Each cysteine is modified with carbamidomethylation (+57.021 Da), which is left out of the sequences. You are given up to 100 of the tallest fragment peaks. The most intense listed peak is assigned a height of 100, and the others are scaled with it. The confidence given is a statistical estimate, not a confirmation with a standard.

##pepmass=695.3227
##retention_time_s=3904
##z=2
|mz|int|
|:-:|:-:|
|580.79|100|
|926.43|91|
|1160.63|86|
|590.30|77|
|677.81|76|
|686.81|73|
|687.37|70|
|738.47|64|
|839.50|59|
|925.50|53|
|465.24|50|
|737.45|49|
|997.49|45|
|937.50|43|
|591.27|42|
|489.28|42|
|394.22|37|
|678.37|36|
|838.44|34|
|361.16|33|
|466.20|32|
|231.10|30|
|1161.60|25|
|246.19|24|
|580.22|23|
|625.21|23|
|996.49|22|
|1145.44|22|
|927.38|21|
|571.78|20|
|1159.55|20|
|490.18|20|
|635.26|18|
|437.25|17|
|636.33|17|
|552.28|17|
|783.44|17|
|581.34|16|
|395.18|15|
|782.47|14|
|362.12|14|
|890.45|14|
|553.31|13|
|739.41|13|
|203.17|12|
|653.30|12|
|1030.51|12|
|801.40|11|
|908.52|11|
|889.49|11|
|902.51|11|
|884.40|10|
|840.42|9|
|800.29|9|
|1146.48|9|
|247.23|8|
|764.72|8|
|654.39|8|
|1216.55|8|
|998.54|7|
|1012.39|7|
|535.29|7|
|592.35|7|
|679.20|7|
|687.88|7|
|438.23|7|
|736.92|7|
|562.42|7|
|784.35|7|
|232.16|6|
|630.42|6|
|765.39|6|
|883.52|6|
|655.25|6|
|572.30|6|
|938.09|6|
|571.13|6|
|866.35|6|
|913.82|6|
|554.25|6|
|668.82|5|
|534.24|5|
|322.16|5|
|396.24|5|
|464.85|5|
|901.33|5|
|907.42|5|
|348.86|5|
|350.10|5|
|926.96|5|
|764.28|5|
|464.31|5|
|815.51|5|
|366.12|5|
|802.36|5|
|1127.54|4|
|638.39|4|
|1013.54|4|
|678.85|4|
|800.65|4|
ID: MVYASTFTQDAR (near certain, 99%)
PTMs: none
Molecular formula: C60H92N16O20S
Share of listed intensity explained: 36%
Bonds covered: 9 of 11
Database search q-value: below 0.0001
Source protein: Pyruvate phosphate dikinase AMP/ATP-binding domain-containing protein (AB1Y20_016563, A0AB34IA73)
Protein positions: 656-667
Protein's organism: Prymnesium parvum
Observed mass: 1388.631 Da
Order not fixed by the main ion series: M1-V2, A11-R12
Assignments: 203.17 a2+, 231.10 b2+, 246.19 y2+, 361.16 y3+, 366.12 a3+, 394.22 b3+, 437.25 a4+, 465.24 b4+, 489.28 y4+, 534.24 b5-H2O+, 535.29 b5-NH3+, 552.28 b5+, 572.30 y5-H2O+, 580.22 y10++, 590.30 y5+, 635.26 b6-H2O+, 653.30 b6+, 686.81 parent-H2O++, 737.45 y6+, 782.47 b7-H2O+, 800.29 b7+, 838.44 y7+, 883.52 b8-H2O+, 901.33 b8+, 907.42 y8-H2O+, 925.50 y8+, 996.49 y9+, 1012.39 b9-NH3+, 1013.54 b9-NH3+ 13C, 1127.54 b10-NH3+, 1159.55 y10+

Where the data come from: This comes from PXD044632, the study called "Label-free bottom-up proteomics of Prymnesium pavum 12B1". The biological source of the sample is Prymnesium parvum. Recorded for this sample: strain: 12B1; material: lyophilized cell pellet; extract: tryptic peptides (urea/SDS lysate). Digest: trypsin. Mass spectrometer Orbitrap Fusion, fragmentation CID. MS2 resolution: low (0.5 m/z tolerance).